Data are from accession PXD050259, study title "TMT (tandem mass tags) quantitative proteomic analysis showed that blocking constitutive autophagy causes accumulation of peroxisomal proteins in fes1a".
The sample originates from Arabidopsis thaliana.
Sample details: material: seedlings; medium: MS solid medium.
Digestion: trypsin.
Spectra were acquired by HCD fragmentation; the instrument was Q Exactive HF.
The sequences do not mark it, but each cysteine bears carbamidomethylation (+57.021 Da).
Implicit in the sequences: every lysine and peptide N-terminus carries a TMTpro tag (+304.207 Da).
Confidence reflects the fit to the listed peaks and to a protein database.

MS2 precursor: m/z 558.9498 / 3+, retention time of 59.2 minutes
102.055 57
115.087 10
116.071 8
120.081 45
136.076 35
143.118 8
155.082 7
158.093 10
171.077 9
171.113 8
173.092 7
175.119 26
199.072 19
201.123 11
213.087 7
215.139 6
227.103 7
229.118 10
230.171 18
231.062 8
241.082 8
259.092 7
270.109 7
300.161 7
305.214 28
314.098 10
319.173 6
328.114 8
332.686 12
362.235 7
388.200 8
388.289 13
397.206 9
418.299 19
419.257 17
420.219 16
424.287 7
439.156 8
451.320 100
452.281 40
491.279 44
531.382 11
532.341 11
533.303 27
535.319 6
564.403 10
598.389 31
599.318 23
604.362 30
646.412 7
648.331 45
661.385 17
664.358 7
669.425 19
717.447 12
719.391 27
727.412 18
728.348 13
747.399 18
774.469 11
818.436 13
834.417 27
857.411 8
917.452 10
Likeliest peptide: FM(+15.99)EEAVDITGSR, probability 0.99
Chemical formula: C65[13C]7H116N16[15N]2O25S
Theoretical neutral mass: 1673.8255 Da
Bonds covered: 9 of 11
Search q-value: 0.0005
Annotation: imm. E at 102.055, imm. F at 120.081, y1-NH3 at 158.093, y1 at 175.119, cleaved tag at 305.214, y3 at 319.173, y4 at 420.219, a1 at 424.287, b1 at 452.281, y5 at 533.303, b2-CH4SO at 535.319, b2 at 599.318, y6 at 648.331, b3-CH4SO at 664.358, y7 at 747.399, y8 at 818.436, b4 at 857.411